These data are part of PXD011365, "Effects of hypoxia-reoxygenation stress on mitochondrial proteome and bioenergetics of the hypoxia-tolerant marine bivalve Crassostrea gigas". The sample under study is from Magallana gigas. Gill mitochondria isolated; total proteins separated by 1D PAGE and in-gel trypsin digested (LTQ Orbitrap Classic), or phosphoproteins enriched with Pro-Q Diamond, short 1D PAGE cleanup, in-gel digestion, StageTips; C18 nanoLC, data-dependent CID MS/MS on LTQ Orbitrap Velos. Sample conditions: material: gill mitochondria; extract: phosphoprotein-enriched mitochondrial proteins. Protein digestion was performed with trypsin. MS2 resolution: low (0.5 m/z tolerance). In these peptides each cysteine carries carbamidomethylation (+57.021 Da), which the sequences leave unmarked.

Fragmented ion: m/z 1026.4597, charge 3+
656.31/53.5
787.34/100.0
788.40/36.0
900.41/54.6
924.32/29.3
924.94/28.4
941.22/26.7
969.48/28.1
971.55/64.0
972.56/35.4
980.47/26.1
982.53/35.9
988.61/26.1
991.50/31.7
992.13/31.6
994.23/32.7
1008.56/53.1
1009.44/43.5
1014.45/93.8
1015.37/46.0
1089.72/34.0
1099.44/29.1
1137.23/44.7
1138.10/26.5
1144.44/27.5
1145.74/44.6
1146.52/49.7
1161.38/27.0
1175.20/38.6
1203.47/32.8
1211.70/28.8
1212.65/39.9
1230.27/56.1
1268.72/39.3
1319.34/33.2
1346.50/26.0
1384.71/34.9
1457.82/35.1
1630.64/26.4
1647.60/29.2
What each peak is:
y5	656.31
y6	787.34
y7	900.41
y8	971.55
y9	1099.44
y14	1647.60
b8	941.22
b20²⁺	1089.72
b21²⁺	1146.52
b22²⁺	1211.70
b23²⁺	1268.72
b24²⁺	1319.34
b25²⁺	1384.71
y14-NH3	1630.64
y16²⁺ or b17²⁺	924.32
y6+i	788.40
y8+i	972.56
ID: MIHSMLDLSDSSISNTDMQALMNTMYK
Match confidence: very likely
Calculated monoisotopic mass: 3076.3684 Da
Error: -3.6 ppm
Bond coverage: 10 of 26
Precursor neutral mass: 3076.357 Da